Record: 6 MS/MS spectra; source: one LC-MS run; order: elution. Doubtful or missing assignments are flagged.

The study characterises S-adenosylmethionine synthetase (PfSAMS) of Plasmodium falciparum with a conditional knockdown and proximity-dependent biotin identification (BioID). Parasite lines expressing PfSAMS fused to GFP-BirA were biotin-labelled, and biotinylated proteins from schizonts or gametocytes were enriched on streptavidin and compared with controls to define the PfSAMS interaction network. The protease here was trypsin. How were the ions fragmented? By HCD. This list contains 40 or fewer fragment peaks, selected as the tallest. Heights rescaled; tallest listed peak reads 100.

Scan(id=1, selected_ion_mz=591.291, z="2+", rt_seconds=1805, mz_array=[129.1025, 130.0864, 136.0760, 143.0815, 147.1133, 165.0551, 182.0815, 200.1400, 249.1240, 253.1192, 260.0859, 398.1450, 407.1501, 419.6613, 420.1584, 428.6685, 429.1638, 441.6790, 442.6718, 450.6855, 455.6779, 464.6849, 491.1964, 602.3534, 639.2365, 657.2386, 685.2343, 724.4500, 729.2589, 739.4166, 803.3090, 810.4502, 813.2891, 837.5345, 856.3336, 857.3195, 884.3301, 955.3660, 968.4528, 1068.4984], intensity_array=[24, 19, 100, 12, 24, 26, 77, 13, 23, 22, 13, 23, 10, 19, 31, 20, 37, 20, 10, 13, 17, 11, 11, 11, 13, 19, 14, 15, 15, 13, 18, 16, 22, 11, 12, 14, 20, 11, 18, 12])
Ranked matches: unknown

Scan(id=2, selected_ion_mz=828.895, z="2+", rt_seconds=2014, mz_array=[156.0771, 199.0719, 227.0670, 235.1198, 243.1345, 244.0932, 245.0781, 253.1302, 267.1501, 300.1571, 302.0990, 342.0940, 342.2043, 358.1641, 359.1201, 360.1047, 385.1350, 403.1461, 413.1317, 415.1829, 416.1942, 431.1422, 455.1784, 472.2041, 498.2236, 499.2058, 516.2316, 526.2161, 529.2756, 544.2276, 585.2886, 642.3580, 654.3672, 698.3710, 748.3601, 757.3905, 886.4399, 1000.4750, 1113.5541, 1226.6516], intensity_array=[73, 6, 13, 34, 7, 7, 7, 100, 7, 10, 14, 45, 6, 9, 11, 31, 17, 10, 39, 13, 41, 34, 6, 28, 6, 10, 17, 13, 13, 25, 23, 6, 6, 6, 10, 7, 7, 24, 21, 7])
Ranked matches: unknown

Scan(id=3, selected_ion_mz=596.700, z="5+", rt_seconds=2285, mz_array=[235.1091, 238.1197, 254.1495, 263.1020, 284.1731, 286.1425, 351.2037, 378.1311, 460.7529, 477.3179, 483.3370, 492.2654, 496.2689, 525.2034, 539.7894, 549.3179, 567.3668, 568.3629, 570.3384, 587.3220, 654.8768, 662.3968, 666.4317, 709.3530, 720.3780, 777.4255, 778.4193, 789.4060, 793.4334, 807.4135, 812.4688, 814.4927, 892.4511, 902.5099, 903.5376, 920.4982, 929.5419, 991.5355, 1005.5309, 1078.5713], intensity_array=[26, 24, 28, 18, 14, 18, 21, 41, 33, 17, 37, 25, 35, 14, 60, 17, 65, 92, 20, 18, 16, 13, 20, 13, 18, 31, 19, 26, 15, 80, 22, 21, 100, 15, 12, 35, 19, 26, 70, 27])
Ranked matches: unidentified

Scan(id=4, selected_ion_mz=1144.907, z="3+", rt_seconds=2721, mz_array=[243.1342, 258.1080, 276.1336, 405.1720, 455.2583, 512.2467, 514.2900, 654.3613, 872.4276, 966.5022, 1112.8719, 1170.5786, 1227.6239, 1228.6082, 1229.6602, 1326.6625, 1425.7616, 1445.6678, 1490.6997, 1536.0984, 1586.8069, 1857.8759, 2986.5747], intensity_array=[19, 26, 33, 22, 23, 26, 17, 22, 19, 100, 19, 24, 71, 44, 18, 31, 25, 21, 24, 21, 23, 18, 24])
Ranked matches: no reliable match

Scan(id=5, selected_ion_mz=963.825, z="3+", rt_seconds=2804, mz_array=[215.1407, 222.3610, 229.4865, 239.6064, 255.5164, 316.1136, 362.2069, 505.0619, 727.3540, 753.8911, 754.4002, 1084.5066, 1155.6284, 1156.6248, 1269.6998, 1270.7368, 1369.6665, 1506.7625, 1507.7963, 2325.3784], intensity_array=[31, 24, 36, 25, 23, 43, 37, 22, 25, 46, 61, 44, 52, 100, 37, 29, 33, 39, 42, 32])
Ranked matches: no reliable match

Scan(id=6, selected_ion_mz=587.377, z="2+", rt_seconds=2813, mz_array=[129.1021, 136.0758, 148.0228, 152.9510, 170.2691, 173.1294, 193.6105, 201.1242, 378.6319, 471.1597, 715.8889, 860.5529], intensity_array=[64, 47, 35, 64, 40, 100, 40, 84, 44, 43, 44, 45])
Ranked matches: {"SIISLISTIVK": 0.60}
Annotation: y8+ at 860.5529, b2+ at 201.1242, y1-H2O+ at 129.1021, a2+ at 173.1294